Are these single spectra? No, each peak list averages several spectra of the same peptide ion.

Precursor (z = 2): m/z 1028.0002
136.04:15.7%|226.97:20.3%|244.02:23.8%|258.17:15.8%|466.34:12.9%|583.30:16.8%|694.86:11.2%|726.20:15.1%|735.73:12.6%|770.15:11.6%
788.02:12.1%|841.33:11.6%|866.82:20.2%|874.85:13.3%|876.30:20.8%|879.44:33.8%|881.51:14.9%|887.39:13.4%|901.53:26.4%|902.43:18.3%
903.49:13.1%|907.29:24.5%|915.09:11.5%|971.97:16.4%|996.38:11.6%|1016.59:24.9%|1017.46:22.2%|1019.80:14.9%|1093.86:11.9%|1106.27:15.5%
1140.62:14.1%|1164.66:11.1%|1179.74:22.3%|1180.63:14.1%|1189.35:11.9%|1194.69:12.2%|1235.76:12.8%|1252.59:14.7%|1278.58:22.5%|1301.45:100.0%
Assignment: LYGNQSNVYN(deam)AVQEWLR
How sure: 0.90
Mods: deamidation on N10 | Calculated monoisotopic mass: 2053.9858 Da | Matched intensity: 22% | Bonds covered: 4 of 16 | Species: Escherichia coli | Stretches of unproven order: L1-N7, A11-R17
Fragment assignments:
901.53	y7
1016.59	y8
1179.74	y9
1278.58	y10
876.30	b8
136.04	imm(Y)
902.43	y7 iso1
1180.63	y9 iso1

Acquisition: The sample material stems from Escherichia coli. Peptides were fragmented with HCD. Fragment tolerance: 0.5 m/z.